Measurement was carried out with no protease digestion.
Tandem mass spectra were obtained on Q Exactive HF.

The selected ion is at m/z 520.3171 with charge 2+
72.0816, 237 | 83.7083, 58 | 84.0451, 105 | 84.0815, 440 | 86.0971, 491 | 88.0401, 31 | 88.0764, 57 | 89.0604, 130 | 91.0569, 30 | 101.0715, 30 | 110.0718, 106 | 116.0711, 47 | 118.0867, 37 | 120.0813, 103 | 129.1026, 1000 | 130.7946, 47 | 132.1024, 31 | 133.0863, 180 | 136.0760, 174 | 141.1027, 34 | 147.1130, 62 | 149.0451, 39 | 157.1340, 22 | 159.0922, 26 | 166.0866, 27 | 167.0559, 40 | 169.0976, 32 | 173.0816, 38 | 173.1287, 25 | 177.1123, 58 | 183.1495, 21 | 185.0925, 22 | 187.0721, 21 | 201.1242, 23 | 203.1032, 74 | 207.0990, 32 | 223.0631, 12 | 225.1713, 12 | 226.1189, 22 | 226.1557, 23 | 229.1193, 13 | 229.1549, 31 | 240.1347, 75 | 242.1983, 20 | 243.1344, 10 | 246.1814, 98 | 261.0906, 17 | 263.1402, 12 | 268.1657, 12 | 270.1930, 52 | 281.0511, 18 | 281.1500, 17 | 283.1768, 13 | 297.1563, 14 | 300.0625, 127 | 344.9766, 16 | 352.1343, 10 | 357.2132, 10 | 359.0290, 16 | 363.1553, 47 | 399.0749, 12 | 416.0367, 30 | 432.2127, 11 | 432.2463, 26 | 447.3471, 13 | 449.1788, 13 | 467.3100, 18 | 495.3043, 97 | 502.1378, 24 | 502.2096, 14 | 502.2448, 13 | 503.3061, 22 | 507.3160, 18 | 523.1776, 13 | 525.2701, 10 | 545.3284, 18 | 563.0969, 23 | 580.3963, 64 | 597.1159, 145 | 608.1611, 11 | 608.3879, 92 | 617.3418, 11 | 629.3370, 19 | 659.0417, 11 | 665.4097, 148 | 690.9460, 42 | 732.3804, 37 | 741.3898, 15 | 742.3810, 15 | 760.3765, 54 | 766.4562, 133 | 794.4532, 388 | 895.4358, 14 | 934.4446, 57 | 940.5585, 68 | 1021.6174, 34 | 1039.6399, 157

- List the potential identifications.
    RLPQLGEKV, probability 0.99

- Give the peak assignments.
  118.0867 y1
246.1814 y2
432.2463 y4
545.3284 y5
270.1930 b2
495.3043 b4
608.3879 b5
665.4097 b6
794.4532 b7
229.1549 y2-NH3
357.2132 y3-H2O
242.1983 a2
467.3100 a4
580.3963 a5
766.4562 a7
525.2701 PQLGE internal
72.0816 imm(V)
84.0451 imm(E-H2O)
84.0815 imm(K-NH3)
86.0971 imm(L/I)
101.0715 imm(Q)

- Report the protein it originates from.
  Cell cycle and apoptosis regulator protein 2 (CCAR2, Q8N163), residues 86 to 94.

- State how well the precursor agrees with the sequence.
  m/z calculated: 520.3166. Resulting error: +1.0 ppm.